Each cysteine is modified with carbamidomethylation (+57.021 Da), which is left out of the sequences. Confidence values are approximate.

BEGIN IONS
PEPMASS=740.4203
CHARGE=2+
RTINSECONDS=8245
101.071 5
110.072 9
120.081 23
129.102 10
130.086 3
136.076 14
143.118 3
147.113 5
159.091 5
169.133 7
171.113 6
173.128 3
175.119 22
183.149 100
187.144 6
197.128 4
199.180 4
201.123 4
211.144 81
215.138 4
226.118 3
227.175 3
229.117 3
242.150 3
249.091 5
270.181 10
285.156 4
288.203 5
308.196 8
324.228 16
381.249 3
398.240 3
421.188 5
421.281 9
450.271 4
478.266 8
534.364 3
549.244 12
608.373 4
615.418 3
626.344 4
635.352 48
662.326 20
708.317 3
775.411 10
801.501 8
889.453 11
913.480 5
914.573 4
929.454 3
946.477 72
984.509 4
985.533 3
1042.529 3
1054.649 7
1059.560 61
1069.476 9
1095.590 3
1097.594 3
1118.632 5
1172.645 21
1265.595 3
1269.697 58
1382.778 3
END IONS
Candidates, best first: {"PLPLLGNLLQMDR": "99%"}
Modifications: none
Formula: C66H114N18O18S
Calculated mass: 1478.8279 Da
Intensity explained: 76%
Bond coverage: 11 of 12
Neutral mass: 1478.826 Da
Fragment ions:
101.071	imm. Q
143.118	int. LG-CO
171.113	int. LG
175.119	y1
183.149	a2
199.180	int. LL-CO
211.144	b2
227.175	int. LL
242.150	int. LQ
285.156	int. LGN
308.196	b3
324.228	int. LPL
381.249	int. PLLG
398.240	int. LLGN
421.188	y3
421.281	b4
534.364	b5
549.244	y4
608.373	int. PLLGNL
626.344	y11-H2O++
635.352	y11++
662.326	y5
775.411	y6
889.453	y7
914.573	b9-NH3
929.454	y8-NH3
946.477	y8
1042.529	y9-NH3
1059.560	y9
1172.645	y10
1269.697	y11
1382.778	y12

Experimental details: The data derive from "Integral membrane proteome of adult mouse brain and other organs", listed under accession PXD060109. Sample species: Mus musculus. Experimental condition: genotype: wild type; material: lung; extract: integral membrane fraction (carbonate-extracted); time: adult. The sample was digested using trypsin.